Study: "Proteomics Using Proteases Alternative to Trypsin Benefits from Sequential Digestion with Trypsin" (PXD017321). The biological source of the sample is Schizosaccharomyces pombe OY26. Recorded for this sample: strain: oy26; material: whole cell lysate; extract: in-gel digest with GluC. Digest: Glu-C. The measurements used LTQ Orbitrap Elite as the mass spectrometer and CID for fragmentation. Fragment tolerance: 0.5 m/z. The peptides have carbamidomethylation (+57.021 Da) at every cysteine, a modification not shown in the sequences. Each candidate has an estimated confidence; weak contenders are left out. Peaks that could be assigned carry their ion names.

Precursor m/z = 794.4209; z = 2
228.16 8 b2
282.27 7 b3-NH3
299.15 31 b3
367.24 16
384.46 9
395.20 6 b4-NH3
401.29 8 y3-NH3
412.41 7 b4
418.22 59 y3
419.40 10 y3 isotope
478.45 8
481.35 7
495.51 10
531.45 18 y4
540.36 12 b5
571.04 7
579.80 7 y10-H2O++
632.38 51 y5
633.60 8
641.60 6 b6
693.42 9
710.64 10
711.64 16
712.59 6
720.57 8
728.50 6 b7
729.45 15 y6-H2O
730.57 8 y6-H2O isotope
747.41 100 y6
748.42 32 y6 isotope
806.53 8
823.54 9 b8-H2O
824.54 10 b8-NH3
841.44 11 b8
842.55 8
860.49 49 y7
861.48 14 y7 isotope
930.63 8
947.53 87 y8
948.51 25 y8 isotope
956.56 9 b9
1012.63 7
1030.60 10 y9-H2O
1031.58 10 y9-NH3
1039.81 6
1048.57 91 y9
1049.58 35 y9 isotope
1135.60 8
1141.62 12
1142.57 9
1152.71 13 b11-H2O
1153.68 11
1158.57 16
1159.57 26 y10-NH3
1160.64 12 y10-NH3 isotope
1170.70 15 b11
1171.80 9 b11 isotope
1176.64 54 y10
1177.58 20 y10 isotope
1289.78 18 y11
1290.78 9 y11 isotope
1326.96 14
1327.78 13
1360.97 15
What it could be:
* LNALQTSIDTIRNE, 0.99
Mods: none
Chemical formula: C66H114N20O25
Calculated mass: 1586.8264 Da
Share of listed intensity explained: 79%
Source protein: Uncharacterized protein C458.02c (SPAC458.02c, Q9P3W6)
Protein positions: 150-163
Neutral mass: 1586.827 Da